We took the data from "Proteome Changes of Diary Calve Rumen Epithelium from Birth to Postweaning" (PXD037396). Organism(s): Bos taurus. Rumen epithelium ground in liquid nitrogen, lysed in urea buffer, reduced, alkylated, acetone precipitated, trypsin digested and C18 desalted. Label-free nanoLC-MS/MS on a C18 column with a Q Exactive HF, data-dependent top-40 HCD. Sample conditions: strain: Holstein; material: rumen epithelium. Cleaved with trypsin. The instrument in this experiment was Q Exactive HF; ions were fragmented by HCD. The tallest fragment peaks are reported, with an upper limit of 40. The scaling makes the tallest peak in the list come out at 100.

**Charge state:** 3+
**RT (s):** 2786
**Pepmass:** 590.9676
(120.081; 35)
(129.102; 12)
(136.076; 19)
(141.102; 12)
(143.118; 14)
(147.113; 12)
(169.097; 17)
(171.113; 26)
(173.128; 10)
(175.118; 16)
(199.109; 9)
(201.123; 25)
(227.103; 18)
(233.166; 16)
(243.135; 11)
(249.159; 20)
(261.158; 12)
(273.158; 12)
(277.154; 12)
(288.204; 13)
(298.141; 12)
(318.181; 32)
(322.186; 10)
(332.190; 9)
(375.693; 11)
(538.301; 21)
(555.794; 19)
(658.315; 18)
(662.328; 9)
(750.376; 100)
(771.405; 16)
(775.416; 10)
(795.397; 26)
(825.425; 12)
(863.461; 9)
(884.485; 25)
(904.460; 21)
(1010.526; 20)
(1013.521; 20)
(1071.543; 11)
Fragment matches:
  175.118 y1 +R
  795.397 y6
  1071.543 y8 +YI
  201.123 b2 +LS
  173.128 a2
  120.081 immonium F
  136.076 immonium Y
Plausible peptides: {"LSQELEYITEDFKR": 0.90}
Mods: none
Molecular formula: C79H123N19O27
Theoretical neutral mass: 1769.8836 Da
Cleavages seen: 4 of 13
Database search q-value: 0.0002
Protein match: Nucleoprotein TPR (TPR, A0AAA9T4R9)
Location: 210-223
Protein's organism: Bos taurus